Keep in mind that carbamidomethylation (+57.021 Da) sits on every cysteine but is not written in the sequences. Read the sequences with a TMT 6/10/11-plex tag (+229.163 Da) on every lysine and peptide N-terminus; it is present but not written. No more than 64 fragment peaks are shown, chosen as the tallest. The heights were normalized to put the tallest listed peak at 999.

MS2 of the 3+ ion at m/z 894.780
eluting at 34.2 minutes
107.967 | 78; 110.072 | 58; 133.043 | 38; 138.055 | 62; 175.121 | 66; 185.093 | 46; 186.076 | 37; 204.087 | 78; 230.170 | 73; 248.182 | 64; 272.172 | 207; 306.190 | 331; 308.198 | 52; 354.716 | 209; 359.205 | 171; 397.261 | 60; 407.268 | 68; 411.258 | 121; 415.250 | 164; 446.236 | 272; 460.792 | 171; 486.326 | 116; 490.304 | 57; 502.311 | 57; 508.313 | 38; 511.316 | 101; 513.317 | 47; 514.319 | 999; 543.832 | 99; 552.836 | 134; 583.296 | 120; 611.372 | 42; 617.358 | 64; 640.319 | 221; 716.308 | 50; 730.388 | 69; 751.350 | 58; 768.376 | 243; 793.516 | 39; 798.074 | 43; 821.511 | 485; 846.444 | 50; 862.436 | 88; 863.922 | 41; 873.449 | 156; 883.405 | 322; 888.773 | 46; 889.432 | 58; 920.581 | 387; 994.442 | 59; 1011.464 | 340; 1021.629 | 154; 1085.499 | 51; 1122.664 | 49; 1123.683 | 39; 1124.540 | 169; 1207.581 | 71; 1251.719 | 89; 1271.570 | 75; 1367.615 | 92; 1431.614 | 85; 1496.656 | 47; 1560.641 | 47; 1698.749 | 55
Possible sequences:
- GQVPPLVTTECM(ox)IQDQGHSSPR - firm, 99%
Mods: oxidation on M12
Monoisotopic mass: 2681.3104 Da
Intensity explained: 74%
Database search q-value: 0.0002
Order not fixed by the main ion series: G1-Q2, P5-L6
Fragment annotation:
- b3, 514.319
- b6, 821.511
- b7, 920.581
- y9, 1011.464
- y8, 883.405
- y4, 446.236
- y7, 768.376
- y6, 640.319
- y2, 272.172
- y3, 359.205
- y10, 1124.540
- b2, 415.250
- precursor-CH4SO³⁺, 873.449
- b8, 1021.629
- int PLVT, 411.258
- y5, 583.296
- a3, 486.326
- y12-CH4SO, 1367.615
- b10, 1251.719
- y12, 1431.614
- y11, 1271.570
- whole tag, 230.170
- y11-CH4SO, 1207.581
- int VPPL, 407.268
- y1, 175.121
- y9-NH3, 994.442
- y7-NH3, 751.350
- imm(H), 110.072
- y15-CH4SO, 1698.749
- int PPL, 308.198
- y12²⁺, 716.308
- b9, 1122.664
- y13-CH4SO, 1496.656
- y13, 1560.641
- precursor-H2O³⁺, 888.773
- int SP, 185.093
- b4, 611.372
- a6, 793.516
- int PPLVT, 508.313
- imm(C(cam)), 133.043

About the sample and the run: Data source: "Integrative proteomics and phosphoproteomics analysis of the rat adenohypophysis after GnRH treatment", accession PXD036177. The origin of the sample is Rattus norvegicus. Sample conditions: material: adenohypophysis; multiplexed conditions: negative control and GnRH (gonadorelin) treated. The protein sample was treated with trypsin for digestion. For these measurements the instrument was Q Exactive HF and fragmentation was done by HCD.